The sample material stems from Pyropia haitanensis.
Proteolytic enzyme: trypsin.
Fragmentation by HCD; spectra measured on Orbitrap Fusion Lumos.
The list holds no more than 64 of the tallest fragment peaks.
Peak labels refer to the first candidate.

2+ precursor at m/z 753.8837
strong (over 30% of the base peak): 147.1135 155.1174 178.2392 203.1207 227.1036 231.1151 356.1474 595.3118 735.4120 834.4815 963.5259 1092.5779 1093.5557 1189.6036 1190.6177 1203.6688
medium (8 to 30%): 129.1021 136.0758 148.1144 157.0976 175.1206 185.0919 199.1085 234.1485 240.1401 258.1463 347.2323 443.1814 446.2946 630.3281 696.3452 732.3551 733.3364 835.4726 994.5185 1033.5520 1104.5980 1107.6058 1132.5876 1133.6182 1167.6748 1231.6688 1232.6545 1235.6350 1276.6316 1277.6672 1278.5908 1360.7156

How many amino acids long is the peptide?
14 amino acid residues.

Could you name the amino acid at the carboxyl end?
K, that is, lysine.

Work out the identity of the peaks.
147.1135 = y1 | 234.1485 = y2 | 347.2323 = y3 | 446.2946 = y4 | 735.4120 = y7 | 834.4815 = y8 | 963.5259 = y9 | 1092.5779 = y10 | 1189.6036 = y11 | 595.3118 = y11 2+ | 1276.6316 = y12 | 231.1151 = b2 | 129.1021 = y1-H2O | 630.3281 = y12-NH3 2+ | 203.1207 = a2 | 258.1463 = int. VSA | 356.1474 = int. PEE | 443.1814 = int. SPEE

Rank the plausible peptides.
VMSPEEVSAMVLSK - 0.99